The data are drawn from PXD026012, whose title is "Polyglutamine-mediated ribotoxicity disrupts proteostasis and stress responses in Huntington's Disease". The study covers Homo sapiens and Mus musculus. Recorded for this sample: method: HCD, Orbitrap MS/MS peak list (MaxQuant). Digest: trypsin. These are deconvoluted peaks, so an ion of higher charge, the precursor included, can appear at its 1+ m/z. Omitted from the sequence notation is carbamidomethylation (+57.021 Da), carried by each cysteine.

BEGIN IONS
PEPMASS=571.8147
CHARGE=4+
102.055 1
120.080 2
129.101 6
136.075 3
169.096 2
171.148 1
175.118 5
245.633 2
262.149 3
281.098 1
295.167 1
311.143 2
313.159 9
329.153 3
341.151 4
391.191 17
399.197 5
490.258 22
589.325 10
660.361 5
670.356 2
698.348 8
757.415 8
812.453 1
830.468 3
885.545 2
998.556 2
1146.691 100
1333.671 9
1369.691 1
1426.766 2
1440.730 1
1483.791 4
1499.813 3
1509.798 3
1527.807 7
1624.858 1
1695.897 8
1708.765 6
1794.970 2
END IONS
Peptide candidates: {"TPGYIKFVPPSPWPKVNQTK": "low, 60%"}
Measured neutral mass: 2283.230 Da
Fragment annotation:
490.258 → y4
245.633 → y4^2+
589.325 → y5
295.167 → y5^2+
1624.858 → y14
660.361 → b6
1695.897 → b15
1794.970 → b16
129.101 → y1-18
120.080 → immonium F
136.075 → immonium Y